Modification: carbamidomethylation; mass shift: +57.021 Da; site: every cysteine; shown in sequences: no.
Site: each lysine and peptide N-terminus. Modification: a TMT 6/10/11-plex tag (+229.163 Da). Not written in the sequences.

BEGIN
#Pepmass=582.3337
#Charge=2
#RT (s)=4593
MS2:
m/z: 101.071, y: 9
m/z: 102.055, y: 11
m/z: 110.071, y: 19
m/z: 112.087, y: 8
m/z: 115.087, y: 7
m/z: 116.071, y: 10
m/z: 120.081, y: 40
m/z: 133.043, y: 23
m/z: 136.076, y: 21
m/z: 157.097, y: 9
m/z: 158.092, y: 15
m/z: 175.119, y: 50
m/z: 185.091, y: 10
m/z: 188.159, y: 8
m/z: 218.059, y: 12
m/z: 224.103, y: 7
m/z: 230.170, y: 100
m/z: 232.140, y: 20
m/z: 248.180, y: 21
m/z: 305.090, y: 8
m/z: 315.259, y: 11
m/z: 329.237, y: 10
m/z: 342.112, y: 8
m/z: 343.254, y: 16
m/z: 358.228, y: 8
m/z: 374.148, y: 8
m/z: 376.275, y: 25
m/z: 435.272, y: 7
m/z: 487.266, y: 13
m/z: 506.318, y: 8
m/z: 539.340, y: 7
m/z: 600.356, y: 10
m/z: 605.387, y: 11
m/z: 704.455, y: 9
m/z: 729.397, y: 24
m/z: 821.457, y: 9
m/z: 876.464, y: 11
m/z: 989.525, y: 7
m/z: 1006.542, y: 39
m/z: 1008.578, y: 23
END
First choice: QELEFLR [50%]; QEIEFLR [50%]
I/L variants: identical fragment masses.
Ions assigned for the first candidate:
mz,ion
101.071,Imm-Q
102.055,Imm-E
112.087,Imm-R-NH3
120.081,Imm-F
158.092,y1-NH3
175.119,y1
230.170,whole tag
358.228,b1
435.272,y3
487.266,b2
600.356,b3
729.397,b4
876.464,b5

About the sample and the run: Species sampled: Equus caballus. Conditions of this sample: material: saliva; mixed conditions: acute abdominal disease and healthy horses with pooled internal standard. Digested with trypsin. The peptides were measured on Q Exactive Plus.